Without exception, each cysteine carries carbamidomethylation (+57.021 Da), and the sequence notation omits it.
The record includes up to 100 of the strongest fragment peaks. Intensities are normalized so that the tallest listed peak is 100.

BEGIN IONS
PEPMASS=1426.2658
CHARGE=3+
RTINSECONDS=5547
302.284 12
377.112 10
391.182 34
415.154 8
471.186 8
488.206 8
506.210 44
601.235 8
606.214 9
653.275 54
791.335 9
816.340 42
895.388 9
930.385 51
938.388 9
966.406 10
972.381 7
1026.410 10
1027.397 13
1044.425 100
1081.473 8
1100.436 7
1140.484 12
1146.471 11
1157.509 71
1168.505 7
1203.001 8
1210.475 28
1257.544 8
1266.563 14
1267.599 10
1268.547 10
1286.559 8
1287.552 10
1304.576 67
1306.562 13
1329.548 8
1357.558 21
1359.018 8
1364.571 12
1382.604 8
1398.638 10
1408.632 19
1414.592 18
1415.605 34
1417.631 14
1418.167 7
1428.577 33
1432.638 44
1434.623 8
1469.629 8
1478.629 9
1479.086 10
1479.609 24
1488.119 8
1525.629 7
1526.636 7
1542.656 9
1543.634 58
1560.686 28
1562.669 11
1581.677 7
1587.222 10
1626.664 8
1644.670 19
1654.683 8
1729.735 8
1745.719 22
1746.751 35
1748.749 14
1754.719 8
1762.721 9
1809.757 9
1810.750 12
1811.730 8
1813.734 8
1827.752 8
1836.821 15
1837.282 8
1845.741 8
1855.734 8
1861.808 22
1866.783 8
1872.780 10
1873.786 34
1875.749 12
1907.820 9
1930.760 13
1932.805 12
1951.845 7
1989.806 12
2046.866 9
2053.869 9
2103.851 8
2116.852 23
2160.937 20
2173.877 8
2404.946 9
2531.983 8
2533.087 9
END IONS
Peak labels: y(3) at 391.182, y(4) at 506.210, y(5) at 653.275, y(6) at 816.340, y(7) at 930.385, y(8) at 1044.425, y(9) at 1157.509, y(10) at 1304.576, y(11) at 1432.638, y(12) at 1560.686, y(13) at 1746.751, y(14) at 1861.808, y(15) at 1932.805, y(17) at 2046.866, y(19) at 2160.937, y(23)^2+ at 1266.563, y(32)^2+ at 1762.721, b(4) at 377.112, b(7) at 606.214, b(10) at 966.406, b(12) at 1210.475, b(13) at 1357.558, b(14) at 1428.577, b(15) at 1543.634, b(16) at 1644.670, b(17) at 1745.719, b(18) at 1873.786, b(19) at 1930.760, b(21) at 2116.852, b(22) at 2173.877, b(28)^2+ at 1359.018, y(4)-H2O at 488.206, y(8)-H2O at 1026.410, y(8)-NH3 at 1027.397, y(9)-NH3 at 1140.484, y(10)-H2O at 1286.559, y(10)-NH3 at 1287.552, y(11)-NH3 at 1415.605, y(12)-H2O at 1542.656, y(13)-NH3 at 1729.735, y(23)-H2O^2+ at 1257.544, y(33)-NH3^2+ at 1827.752, b(6)-CH4SO at 471.186, b(15)-CH4SO at 1479.609, b(15)-H2O at 1525.629, b(16)-H2O at 1626.664, b(18)-CH4SO at 1809.757, b(18)-H2O at 1855.734, b(19)-CH4SO at 1866.783, a(13) at 1329.548, b(15)-H2O isotope at 1526.636, b(18)-CH4SO isotope at 1810.750
First choice: GGM[Oxidation]DSAAFGREDFADTTQGGEGGGGADWQQFLNNYFDDKE
Confidence: almost certain
Mods: oxidation on M3; Chemical formula: C182H254N50O69S; Calculated mass: 4275.7624 Da; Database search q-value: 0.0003; Observed mass: 4275.776 Da

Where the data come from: Sample species: Ectocarpus siliculosus. Sample details: strain: Ec32; material: histones from isolated nuclei; extract: acid-extracted histones, SDS-PAGE gel band, protease digest. Digestion protease: trypsin. Instrument: Q Exactive HF-X (fragmentation by HCD).